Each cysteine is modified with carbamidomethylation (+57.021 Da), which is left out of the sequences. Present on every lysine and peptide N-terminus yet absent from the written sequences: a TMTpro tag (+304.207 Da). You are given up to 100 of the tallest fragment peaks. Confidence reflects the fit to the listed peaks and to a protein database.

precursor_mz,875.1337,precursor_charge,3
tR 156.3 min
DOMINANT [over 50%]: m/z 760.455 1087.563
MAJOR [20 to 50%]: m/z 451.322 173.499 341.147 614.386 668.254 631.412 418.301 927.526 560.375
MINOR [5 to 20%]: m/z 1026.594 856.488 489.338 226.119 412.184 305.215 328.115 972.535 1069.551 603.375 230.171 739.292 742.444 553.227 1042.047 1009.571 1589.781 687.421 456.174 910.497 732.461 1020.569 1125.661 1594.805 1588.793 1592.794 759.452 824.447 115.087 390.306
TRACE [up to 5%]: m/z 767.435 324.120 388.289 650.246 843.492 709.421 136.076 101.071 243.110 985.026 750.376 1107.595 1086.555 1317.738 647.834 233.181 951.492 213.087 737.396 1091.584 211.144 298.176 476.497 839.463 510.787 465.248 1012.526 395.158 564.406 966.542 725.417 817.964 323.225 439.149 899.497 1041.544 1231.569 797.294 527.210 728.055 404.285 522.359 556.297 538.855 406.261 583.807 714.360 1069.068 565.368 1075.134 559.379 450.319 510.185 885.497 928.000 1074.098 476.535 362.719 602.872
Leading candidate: LAAAEPDDPQDAVVANQYK
How sure: 99%
Chemical formula: C103[13C]14H185N25[15N]4O38; Precursor error: +0.2 ppm; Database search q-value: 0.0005; Species: Mus musculus; Termini: one end was not made by the enzyme
Peak assignments:
- 451.322: y1
- 614.386: y2
- 742.444: y3
- 856.488: y4
- 927.526: y5
- 1026.594: y6
- 1125.661: y7
- 418.301: b1
- 489.338: b2
- 560.375: b3
- 631.412: b4
- 760.455: b5
- 972.535: b7
- 1087.563: b8
- 725.417: y3-NH3
- 839.463: y4-NH3
- 910.497: y5-NH3
- 1009.571: y6-NH3
- 1069.551: b8-H2O
- 390.306: a1
- 732.461: a5
- 213.087: int. PD
- 226.119: int. PQ
- 243.110: int. NQ
- 328.115: int. PDD
- 341.147: int. DPQ
- 412.184: int. PQDA
- 456.174: int. DDPQ
- 553.227: int. PDDPQ
- 668.254: int. PDDPQD
- 101.071: immonium Q
- 136.076: immonium Y
- 305.215: tag ion

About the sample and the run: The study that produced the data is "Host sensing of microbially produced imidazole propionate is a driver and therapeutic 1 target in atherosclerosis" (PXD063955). Origin (species): Mus musculus. The peptides result from digestion with trypsin. Instrument: Orbitrap Fusion; fragmentation: HCD.